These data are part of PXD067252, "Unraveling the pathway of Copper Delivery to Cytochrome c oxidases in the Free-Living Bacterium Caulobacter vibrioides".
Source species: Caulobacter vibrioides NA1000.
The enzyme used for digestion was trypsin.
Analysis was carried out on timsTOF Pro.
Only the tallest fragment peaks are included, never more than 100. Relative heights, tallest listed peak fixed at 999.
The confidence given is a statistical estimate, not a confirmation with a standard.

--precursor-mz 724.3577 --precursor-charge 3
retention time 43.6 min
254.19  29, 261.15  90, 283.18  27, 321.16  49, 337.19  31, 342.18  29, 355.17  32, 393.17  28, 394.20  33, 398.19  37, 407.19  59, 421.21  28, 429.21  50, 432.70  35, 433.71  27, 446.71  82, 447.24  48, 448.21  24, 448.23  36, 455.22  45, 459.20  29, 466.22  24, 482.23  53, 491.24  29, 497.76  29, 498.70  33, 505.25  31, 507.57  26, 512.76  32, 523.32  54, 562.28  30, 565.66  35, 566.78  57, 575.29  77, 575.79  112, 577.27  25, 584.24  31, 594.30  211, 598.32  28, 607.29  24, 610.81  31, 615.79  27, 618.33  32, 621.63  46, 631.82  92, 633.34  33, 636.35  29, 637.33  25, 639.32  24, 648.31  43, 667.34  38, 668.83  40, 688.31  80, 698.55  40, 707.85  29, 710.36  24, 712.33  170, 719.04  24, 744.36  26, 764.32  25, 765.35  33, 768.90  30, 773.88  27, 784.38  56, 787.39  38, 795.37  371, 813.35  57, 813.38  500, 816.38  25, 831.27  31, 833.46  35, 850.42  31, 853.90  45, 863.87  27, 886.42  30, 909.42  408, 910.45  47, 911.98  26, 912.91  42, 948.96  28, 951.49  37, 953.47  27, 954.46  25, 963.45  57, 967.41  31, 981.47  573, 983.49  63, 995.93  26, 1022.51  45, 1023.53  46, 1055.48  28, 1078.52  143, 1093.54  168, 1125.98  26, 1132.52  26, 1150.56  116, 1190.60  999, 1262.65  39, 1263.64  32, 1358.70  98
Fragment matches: y2 (261.15), y3 (447.24), y4 (594.30), y6 (909.42), y6++ (455.22), y7 (1022.51), y8 (1093.54), y9 (1190.60), y11 (1358.70), y13++ (773.88), b3 (421.21), b6 (712.33), b7 (813.38), b7++ (407.19), b9 (981.47), b9++ (491.24), b10 (1078.52), b11++ (575.29), b12 (1262.65), b12++ (631.82), y4-NH3 (577.27), b5-H2O (607.29), b7-H2O (795.37), b7-H2O++ (398.19), b8-H2O++ (446.71), b9-H2O (963.45), b9-H2O++ (482.23), b11-NH3 (1132.52), b11-NH3++ (566.78), b15-H2O++ (853.90), a9 (953.47), int IWE (429.21), int PAPAIW (636.35)
Candidates, best first:
1. KYEFGSTPAPAIWEFWNK, likely
2. KYEYGATPAPAIWEFWNK, long shot
Another sequence also explains some of the peaks.